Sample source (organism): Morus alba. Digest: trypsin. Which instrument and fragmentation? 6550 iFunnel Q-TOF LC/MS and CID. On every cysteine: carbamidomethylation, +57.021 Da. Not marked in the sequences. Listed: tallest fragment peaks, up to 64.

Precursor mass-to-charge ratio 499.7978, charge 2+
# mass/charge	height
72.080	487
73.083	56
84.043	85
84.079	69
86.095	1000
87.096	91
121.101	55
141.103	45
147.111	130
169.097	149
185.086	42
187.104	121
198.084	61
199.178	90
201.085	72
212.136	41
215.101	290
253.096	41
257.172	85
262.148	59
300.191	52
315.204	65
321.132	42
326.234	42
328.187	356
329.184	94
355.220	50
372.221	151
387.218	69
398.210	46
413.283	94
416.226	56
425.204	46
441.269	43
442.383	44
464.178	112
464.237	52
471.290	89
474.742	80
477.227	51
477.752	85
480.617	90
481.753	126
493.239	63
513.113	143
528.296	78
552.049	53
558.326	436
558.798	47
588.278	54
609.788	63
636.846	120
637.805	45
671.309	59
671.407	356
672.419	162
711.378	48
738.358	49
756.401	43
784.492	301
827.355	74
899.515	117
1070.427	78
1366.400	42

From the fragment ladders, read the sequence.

For precursor m/z 499.7978 and charge 2+: neutral mass 997.581 Da.

y ions in order from the C-terminus, measured from water plus a proton (19.018):
y1 147.111: +128.093 = K
y3 315.204: +168.093 = a gap, perhaps A + P
y4 372.221: +57.017 = G
y5 471.290: +99.069 = V
y6 558.326: +87.036 = S
y7 671.407: +113.081 = L/I
y8 784.492: +113.085 = L/I
y9 899.515: +115.023 = D
From: last y ion; to: whole peptide (MH+); difference: 99.07 = V

The b series is read from the N-terminus and starts from a proton (1.007):
b2 215.101: +214.094 = a gap, perhaps D + V
b3 328.187: +113.086 = L/I
b4 441.269: +113.082 = L/I
b5 528.296: +87.027 = S

These singly charged ions give only part of the sequence: VDLLSVG[168.093]K. Read L as L or I.

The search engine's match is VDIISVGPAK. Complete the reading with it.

Gap 168.093 -> PA (168.090)
The whole peptide comes to 997.581 Da, against 997.581 measured.

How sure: almost certain
What each peak is: 86.10 [imm(L/I)]; 72.08 [imm(V)]; 558.33 [y6+]; 671.41 [y7+]; 328.19 [b3+]; 784.49 [y8+]; 215.10 [b2+]; 372.22 [y4+]; 169.10 [internal-PA]; 147.11 [y1+]; 899.52 [y9+]; 471.29 [y5+]; 528.30 [b5+]; 315.20 [y3+]; 73.08 [imm(V) isotope]; 300.19 [a3+]; 141.10 [internal-PA-CO]; 441.27 [b4+]